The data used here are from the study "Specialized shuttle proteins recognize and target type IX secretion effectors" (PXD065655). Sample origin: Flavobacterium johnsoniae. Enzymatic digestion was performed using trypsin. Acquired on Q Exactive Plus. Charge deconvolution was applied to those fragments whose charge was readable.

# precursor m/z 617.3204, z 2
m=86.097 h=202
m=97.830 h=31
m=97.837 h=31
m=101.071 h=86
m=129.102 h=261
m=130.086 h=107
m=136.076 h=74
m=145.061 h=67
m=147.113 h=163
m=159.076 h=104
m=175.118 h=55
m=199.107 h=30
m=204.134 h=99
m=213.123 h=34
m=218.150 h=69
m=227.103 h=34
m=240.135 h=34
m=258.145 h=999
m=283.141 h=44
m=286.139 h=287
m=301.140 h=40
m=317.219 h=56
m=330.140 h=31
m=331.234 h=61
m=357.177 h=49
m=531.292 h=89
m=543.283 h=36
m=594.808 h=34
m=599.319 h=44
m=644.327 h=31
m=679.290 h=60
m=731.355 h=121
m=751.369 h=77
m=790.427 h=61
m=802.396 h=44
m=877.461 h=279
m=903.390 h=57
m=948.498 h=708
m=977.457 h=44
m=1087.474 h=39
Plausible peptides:
1) D(cam)LASTKDDLAK, 0.45
2) (cam)-DLASTKDDLAK, 0.45
The site of the modification is ambiguous.
Organism: Flavobacterium johnsoniae | Neutral mass: 1232.626 Da
Peaks accounted for (first sequence): [(86.10, "imm. L/I"), (129.10, "y1-H2O"), (130.09, "y1-NH3"), (145.06, "a1"), (147.11, "y1"), (159.08, "AS internal"), (218.15, "y2"), (258.15, "a2"), (286.14, "b2"), (331.23, "y3"), (357.18, "b3"), (531.29, "y10++"), (790.43, "y7"), (877.46, "y8"), (948.50, "y9")]